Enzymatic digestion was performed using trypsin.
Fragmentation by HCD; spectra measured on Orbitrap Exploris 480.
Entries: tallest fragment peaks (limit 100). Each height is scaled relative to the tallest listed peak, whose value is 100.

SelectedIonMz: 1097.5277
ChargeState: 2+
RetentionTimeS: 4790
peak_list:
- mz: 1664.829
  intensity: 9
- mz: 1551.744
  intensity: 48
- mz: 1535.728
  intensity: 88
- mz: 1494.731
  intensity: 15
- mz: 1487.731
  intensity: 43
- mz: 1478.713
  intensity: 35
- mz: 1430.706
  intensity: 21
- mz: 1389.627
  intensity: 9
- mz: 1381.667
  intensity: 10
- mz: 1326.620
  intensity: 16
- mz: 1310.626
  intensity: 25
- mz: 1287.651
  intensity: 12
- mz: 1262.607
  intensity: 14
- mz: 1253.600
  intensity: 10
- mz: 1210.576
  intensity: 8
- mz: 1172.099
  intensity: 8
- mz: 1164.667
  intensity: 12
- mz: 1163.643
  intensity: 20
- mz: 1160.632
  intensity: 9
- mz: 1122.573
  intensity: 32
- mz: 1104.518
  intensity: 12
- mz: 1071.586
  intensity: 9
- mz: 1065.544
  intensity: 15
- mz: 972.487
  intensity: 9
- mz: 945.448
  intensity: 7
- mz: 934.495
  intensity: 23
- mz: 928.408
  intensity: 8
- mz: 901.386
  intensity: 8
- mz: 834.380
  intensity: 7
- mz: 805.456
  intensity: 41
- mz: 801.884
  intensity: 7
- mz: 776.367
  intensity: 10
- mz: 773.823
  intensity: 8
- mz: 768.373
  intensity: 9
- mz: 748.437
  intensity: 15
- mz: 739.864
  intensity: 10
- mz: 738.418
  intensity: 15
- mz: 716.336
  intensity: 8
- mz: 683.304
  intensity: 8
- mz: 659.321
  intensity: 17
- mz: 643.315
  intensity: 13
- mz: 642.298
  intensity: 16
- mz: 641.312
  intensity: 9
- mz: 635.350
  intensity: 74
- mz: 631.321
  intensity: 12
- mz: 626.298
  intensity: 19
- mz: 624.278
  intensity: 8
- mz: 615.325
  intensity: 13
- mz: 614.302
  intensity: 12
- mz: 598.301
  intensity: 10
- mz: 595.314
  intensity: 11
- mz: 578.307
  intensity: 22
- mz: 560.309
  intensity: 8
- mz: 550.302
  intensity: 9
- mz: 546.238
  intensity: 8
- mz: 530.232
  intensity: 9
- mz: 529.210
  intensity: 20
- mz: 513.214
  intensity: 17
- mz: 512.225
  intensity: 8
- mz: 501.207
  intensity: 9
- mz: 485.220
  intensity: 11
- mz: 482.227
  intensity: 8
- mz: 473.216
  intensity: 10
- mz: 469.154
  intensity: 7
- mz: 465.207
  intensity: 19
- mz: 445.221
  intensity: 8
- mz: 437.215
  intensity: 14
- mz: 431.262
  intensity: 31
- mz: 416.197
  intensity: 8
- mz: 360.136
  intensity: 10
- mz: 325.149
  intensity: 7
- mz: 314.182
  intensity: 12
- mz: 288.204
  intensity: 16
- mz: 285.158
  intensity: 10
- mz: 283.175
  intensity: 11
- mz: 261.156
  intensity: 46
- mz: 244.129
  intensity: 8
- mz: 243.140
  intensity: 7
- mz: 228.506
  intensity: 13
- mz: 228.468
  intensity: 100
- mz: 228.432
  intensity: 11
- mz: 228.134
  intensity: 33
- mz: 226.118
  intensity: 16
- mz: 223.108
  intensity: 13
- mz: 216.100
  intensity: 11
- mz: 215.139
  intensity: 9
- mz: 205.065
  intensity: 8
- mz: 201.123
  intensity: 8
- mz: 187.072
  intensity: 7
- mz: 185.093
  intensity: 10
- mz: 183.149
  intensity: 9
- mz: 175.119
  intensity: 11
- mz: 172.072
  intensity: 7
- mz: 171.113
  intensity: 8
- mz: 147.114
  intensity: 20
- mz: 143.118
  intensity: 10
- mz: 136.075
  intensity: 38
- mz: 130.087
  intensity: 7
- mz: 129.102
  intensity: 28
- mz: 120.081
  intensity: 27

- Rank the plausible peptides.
  GIGM(+15.99)GNIGPAGMGMEGIGFGINK
P(correct): 99%
Could also be: n/a

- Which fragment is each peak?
  120.081 is imm(F), 129.102 is y1-H2O, 130.087 is y1-NH3, 143.118 is a2, 147.114 is y1, 171.113 is b2, 226.118 is int. GPA, 228.134 is b3, 244.129 is y2-NH3, 261.156 is y2, 285.158 is int. GNI, 431.262 is y4, 529.210 is b6-NH3, 546.238 is b6, 631.321 is a7, 635.350 is y6, 641.312 is b7-H2O, 642.298 is b7-NH3, 659.321 is b7, 716.336 is b8, 739.864 is y15^2, 748.437 is y7, 768.373 is y16^2, 805.456 is y8, 934.495 is y9, 1065.544 is y10, 1122.573 is y11, 1253.600 is y12, 1310.626 is y13, 1381.667 is y14, 1478.713 is y15, 1535.728 is y16

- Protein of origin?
  Heterogeneous nuclear ribonucleoprotein M (HNRNPM, P52272), residues 323 to 345.

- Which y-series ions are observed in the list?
  y1, y2, y4, y6, y7, y8, y9, y10, y11, y12, y13, y14, y15 and y16.

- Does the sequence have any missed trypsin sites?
  No.

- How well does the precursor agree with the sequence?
  Taking 1097.5263 as the calculated m/z, the error equals +1.3 ppm.